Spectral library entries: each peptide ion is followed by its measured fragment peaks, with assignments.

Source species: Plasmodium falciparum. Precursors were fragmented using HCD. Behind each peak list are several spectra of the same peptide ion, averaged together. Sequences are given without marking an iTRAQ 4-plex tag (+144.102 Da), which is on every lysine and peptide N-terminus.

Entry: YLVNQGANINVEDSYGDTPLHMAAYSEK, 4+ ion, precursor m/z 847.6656
> 110.071 <27> (imm. H)
> 127.086 <9>
> 129.065 <9> (internal GA)
> 130.065 <11>
> 136.076 <40> (imm. Y)
> 141.066 <12>
> 141.102 <17>
> 145.109 <43> (intact tag)
> 163.119 <10>
> 167.081 <8>
> 169.096 <10>
> 175.118 <11>
> 181.060 <10>
> 186.123 <8>
> 197.092 <9>
> 202.130 <11>
> 209.055 <15>
> 211.107 <10>
> 212.102 <15>
> 213.087 <9>
> 226.082 <16>
> 227.066 <10>
> 238.119 <9>
> 251.150 <10> (internal LH)
> 283.141 <8>
> 291.214 <100> (y1)
> 308.123 <9> (internal SYG)
> 308.172 <24> (b1)
> 348.204 <8> (internal PLH)
> 365.194 <9>
> 388.270 <10>
> 401.711 <9>
> 402.247 <22> (y2-H2O)
> 404.298 <13>
> 410.228 <24>
> 420.257 <17> (y2)
> 421.257 <61> (b2)
> 428.297 <8>
> 430.238 <9>
> 436.229 <11>
> 450.247 <9>
> 486.304 <8>
> 492.331 <52> (a3)
> 494.252 <8>
> 494.580 <8>
> 507.291 <73> (y3)
> 518.337 <8>
> 519.288 <23>
> 520.326 <97> (b3)
> 527.723 <8>
> 537.353 <8>
> 540.766 <30> (y8^2)
> 550.284 <8> (internal PLHMA)
> 550.802 <14>
> 559.309 <45>
> 566.274 <12>
> 571.299 <11>
> 572.388 <8>
> 599.294 <27>
> 607.298 <12>
> 608.309 <10>
> 621.313 <8> (internal PLHMAA)
> 634.312 <9>
> 634.369 <92> (b4)
> 644.377 <9>
> 645.834 <26> (y10^2)
> 651.394 <23>
> 657.349 <14>
> 662.323 <20>
> 665.864 <26>
> 670.353 <58> (y4)
> 673.323 <8>
> 682.326 <11>
> 696.359 <22> (y11^2)
> 704.259 <8>
> 706.367 <13>
> 729.346 <8>
> 729.415 <9>
> 741.391 <56> (y5)
> 762.426 <38> (b5)
> 782.386 <15> (y13^2)
> 784.376 <9>
> 802.416 <20> (b6-NH3)
> 805.455 <25>
> 812.425 <71> (y6)
> 815.679 <8>
> 819.452 <47> (b6)
> 831.435 <29>
> 842.422 <8>
> 863.922 <12> (y14^2)
> 873.461 <8> (b7-NH3)
> 890.488 <38> (b7)
> 907.433 <21> (y15^2)
> 943.469 <55> (y7)
> 945.461 <9>
> 965.449 <9>
> 967.468 <8>
> 987.504 <12> (b8-NH3)
> 1004.528 <39> (b8)
> 1029.466 <12> (y17^2)
Confidence: 99%

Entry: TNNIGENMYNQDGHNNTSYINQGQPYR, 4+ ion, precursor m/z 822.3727
> 110.072 <28> (imm. H)
> 127.087 <12>
> 129.066 <4>
> 129.103 <13>
> 130.050 <4>
> 132.077 <7>
> 133.061 <4>
> 136.076 <100> (imm. Y)
> 145.109 <19> (intact tag)
> 147.077 <3>
> 156.077 <3>
> 158.093 <4> (y1-NH3)
> 167.046 <3>
> 170.093 <4>
> 171.077 <3>
> 175.120 <27> (y1)
> 183.113 <4>
> 184.072 <9>
> 185.056 <4>
> 186.088 <4> (internal QG)
> 186.124 <4>
> 187.072 <6> (internal GE)
> 195.041 <3>
> 195.088 <3> (internal GH)
> 198.088 <5> (internal NT-H2O)
> 200.140 <8> (internal NI-CO)
> 202.083 <7>
> 209.057 <4>
> 211.108 <3>
> 212.068 <10>
> 212.104 <5>
> 216.099 <7> (internal NT)
> 218.163 <3> (a1)
> 223.109 <4>
> 226.083 <12> (internal EN-H2O)
> 226.119 <5> (internal QP)
> 228.135 <10> (internal NI)
> 228.183 <9>
> 229.094 <19> (internal NN)
> 230.078 <12>
> 233.129 <8> (internal PY-CO)
> 243.110 <13> (internal NQ)
> 244.094 <8> (internal EN)
> 246.092 <3> (internal NM)
> 246.158 <6> (b1)
> 249.161 <6>
> 250.119 <3> (internal YN-CO)
> 252.110 <5> (internal HN)
> 261.125 <6> (internal PY)
> 266.078 <3>
> 278.114 <5> (internal YN)
> 278.151 <3>
> 283.105 <5> (internal GEN-H2O)
> 291.216 <51>
> 297.157 <3>
> 300.133 <3> (internal NQG)
> 301.116 <6> (internal GEN)
> 309.084 <3>
> 321.157 <5> (y2-NH3)
> 326.111 <4>
> 338.183 <5> (y2)
> 342.178 <4> (internal NNI)
> 343.138 <4>
> 360.201 <8> (b2)
> 375.203 <3>
> 388.269 <7>
> 392.265 <4>
> 404.300 <6>
> 405.259 <21>
> 414.194 <4> (internal NIGE)
> 418.210 <23> (y3-NH3)
> 435.237 <52> (y3)
> 446.249 <7> (a3)
> 474.245 <46> (b3)
> 519.304 <5>
> 559.334 <14> (a4)
> 563.297 <6> (y4)
> 587.330 <47> (b4)
> 620.318 <50> (y5)
> 644.351 <16> (b5)
> 731.352 <8> (y6-NH3)
> 748.378 <19> (y6)
> 773.395 <21> (b6)
> 844.370 <3>
> 845.395 <10> (y7-NH3)
> 862.421 <53> (y7)
> 867.382 <4>
> 870.411 <5> (b7-NH3)
> 873.387 <7>
> 887.439 <36> (b7)
> 975.506 <13> (y8)
> 981.425 <4>
> 1001.453 <4> (b8-NH3)
> 1018.482 <14> (b8)
> 1056.953 <4>
> 1057.450 <9>
> 1065.962 <5> (b18-H2O^2)
> 1066.461 <9> (b18-NH3^2)
> 1138.575 <6> (y9)
> 1225.600 <4> (y10)
Confidence: 99%

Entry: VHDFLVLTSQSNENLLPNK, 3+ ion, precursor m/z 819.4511
> 110.072 <11> (imm. H)
> 129.103 <3>
> 136.076 <10>
> 145.109 <13> (intact tag)
> 171.077 <3>
> 175.120 <4>
> 181.061 <2>
> 183.113 <2>
> 183.150 <2>
> 185.056 <1>
> 185.165 <2> (internal LV-CO)
> 187.145 <3> (internal LT-CO)
> 197.129 <2> (internal LT-H2O)
> 198.088 <3> (internal SQ-H2O)
> 199.072 <2>
> 200.140 <3> (internal NL-CO)
> 201.124 <3>
> 202.083 <3> (internal SN)
> 212.104 <2> (internal PN)
> 213.161 <2> (internal LV)
> 215.140 <4> (internal LT)
> 216.099 <7> (internal SQ)
> 216.183 <3> (a1)
> 226.083 <3> (internal NE-H2O)
> 228.135 <3> (internal NL)
> 228.183 <4>
> 229.119 <3>
> 244.094 <6> (internal NE)
> 244.178 <5> (b1)
> 251.660 <5> (y3^2)
> 253.094 <2> (internal HD)
> 291.216 <32> (y1)
> 299.136 <1>
> 301.202 <4>
> 303.131 <1> (internal SQS)
> 308.173 <4>
> 312.157 <1>
> 313.115 <2> (internal SNE-H2O)
> 322.171 <5> (b4^2)
> 331.126 <2> (internal SNE)
> 339.168 <1> (internal ENL-H2O)
> 357.179 <2> (internal ENL)
> 358.137 <3> (internal NEN)
> 364.715 <4>
> 378.713 <9> (b5^2)
> 381.238 <4> (b2)
> 388.233 <5> (y2-NH3)
> 404.301 <2>
> 405.259 <16> (y2)
> 414.250 <3>
> 416.228 <3>
> 428.247 <8> (b6^2)
> 445.169 <2> (internal SNEN)
> 471.221 <1> (internal NENL)
> 484.302 <3> (y3-H2O)
> 484.789 <3> (b7^2)
> 485.286 <6> (y3-NH3)
> 496.266 <20> (b3)
> 500.309 <3>
> 502.313 <100> (y3)
> 513.246 <2> (internal HDFL)
> 526.309 <3> (b8-H2O^2)
> 535.314 <2> (b8^2)
> 546.217 <1>
> 558.254 <2>
> 560.819 <2>
> 569.826 <1> (b9-H2O^2)
> 612.316 <2>
> 615.341 <3> (a4)
> 615.398 <17> (y4)
> 625.382 <2>
> 643.335 <24> (b4)
> 728.423 <4> (a5)
> 728.485 <2> (y5)
> 755.419 <1>
> 756.419 <34> (b5)
> 807.919 <2> (b13^2)
> 827.495 <2> (a6)
> 842.524 <3> (y6)
> 855.488 <27> (b6)
> 968.573 <8> (b7)
> 1051.610 <3> (b8-H2O)
Confidence: 99%

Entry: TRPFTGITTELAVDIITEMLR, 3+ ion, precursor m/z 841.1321
> 110.071 <15>
> 129.102 <10>
> 136.076 <42>
> 143.118 <9>
> 155.107 <13>
> 159.092 <17>
> 168.261 <10>
> 173.117 <23>
> 173.514 <28>
> 173.524 <31>
> 175.107 <43>
> 175.119 <21> (y1)
> 179.048 <9>
> 184.074 <66>
> 185.092 <14>
> 185.128 <10>
> 188.150 <9>
> 197.129 <9>
> 197.165 <71>
> 201.124 <14>
> 203.103 <11>
> 210.185 <12>
> 211.010 <16>
> 211.145 <9>
> 212.102 <9>
> 215.139 <22>
> 228.134 <13>
> 229.119 <11>
> 229.155 <10>
> 243.134 <15>
> 251.151 <10>
> 257.169 <10>
> 258.194 <11>
> 261.160 <12>
> 270.145 <11>
> 288.205 <12> (y2)
> 291.217 <25>
> 306.804 <9>
> 318.145 <20>
> 362.138 <10> (internal TEM)
> 385.210 <10>
> 391.173 <10>
> 399.226 <12> (internal LAVD)
> 402.246 <10>
> 424.652 <13>
> 424.689 <13>
> 439.321 <12>
> 459.269 <15> (b7^2)
> 501.281 <10> (b8-NH3^2)
> 509.797 <14> (b8^2)
> 549.279 <9>
> 551.309 <10> (b9-H2O^2)
> 560.320 <16> (b9^2)
> 571.844 <11>
> 578.696 <10>
> 584.310 <10>
> 610.842 <20>
> 615.834 <34> (b10-H2O^2)
> 624.839 <100> (b10^2)
> 624.894 <12>
> 648.804 <10>
> 649.335 <31> (y5)
> 681.381 <50> (b11^2)
> 692.186 <10>
> 697.189 <11>
> 716.906 <20> (b12^2)
> 717.404 <25> (b12^2 M+1)
> 762.417 <44> (y6)
> 766.431 <12> (b13^2)
> 804.448 <11> (b6)
> 823.950 <29> (b14^2)
> 848.450 <10>
> 856.480 <10>
> 871.951 <10>
> 874.472 <10>
> 875.502 <35> (y7)
> 898.092 <10>
> 910.682 <10>
> 911.570 <14>
> 917.530 <10> (b7)
> 923.394 <10>
> 944.182 <10>
> 990.529 <67> (y8)
> 1005.418 <12>
> 1018.582 <12> (b8)
> 1072.544 <9>
> 1089.594 <34> (y9)
> 1095.241 <10>
> 1151.198 <9>
> 1155.780 <10>
> 1160.634 <37> (y10)
> 1164.613 <10>
> 1219.029 <10>
> 1248.671 <21> (b10)
> 1282.987 <10>
> 1341.927 <10>
> 1391.044 <9>
> 1431.899 <11>
> 1454.167 <10>
> 1584.385 <9>
Confidence: 99%